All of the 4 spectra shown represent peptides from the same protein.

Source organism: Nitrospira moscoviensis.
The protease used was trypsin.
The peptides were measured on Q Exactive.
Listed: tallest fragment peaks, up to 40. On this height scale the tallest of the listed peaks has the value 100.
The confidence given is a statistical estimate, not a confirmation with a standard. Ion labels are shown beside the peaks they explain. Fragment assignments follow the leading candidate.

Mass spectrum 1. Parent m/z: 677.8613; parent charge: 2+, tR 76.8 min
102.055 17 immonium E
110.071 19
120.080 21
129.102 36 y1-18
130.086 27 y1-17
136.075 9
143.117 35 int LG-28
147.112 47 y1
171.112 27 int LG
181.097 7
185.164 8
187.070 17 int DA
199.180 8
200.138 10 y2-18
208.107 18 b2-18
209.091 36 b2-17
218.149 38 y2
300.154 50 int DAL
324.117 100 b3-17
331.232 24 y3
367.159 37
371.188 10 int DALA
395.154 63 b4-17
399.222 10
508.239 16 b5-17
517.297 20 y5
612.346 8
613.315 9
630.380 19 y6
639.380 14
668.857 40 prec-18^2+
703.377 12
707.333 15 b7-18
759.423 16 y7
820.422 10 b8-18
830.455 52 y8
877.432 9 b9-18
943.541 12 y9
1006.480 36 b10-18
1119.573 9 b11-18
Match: QPDALAELGELAK [99%]

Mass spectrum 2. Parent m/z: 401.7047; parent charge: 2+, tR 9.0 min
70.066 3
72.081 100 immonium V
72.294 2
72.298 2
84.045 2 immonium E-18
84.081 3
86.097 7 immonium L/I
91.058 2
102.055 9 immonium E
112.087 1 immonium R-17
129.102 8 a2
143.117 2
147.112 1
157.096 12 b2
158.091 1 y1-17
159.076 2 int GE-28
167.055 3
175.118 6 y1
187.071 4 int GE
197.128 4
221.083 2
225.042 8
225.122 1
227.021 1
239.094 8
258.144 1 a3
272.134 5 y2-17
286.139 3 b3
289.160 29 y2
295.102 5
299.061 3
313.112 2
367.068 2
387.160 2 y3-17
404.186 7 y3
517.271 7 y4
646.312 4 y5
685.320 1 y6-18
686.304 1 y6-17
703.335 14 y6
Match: VGEIDNR [99%]

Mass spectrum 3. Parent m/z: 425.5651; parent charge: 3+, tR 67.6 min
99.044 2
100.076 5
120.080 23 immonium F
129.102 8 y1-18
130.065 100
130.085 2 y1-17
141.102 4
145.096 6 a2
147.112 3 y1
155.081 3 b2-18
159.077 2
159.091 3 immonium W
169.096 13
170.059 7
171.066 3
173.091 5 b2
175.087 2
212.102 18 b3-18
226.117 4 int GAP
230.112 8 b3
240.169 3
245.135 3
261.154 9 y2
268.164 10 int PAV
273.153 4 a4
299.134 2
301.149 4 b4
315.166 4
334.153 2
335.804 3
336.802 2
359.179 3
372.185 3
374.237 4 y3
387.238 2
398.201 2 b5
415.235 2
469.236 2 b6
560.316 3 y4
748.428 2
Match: ATGAPAVFWLNK [99%]

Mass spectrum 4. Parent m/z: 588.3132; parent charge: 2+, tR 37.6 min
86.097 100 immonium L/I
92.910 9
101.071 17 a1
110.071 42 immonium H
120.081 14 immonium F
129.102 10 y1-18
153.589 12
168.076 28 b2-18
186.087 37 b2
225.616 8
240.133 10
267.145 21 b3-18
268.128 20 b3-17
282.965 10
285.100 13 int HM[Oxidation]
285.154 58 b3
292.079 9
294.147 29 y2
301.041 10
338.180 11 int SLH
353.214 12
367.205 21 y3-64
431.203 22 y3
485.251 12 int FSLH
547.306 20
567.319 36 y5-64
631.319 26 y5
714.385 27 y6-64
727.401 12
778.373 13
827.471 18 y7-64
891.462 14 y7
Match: QGVLFSLHM[Oxidation]K [99%]

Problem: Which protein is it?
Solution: Isocitrate dehydrogenase [NADP] (idh, A0A0K2G8E9).

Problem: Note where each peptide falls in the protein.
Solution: QPDALAELGELAK (63-75), QGVLFSLHMK (247-256), ATGAPAVFWLNK (480-491), VGEIDNR (652-658).

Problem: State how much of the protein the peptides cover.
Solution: They cover 6% of the protein, 42 of its 743 residues.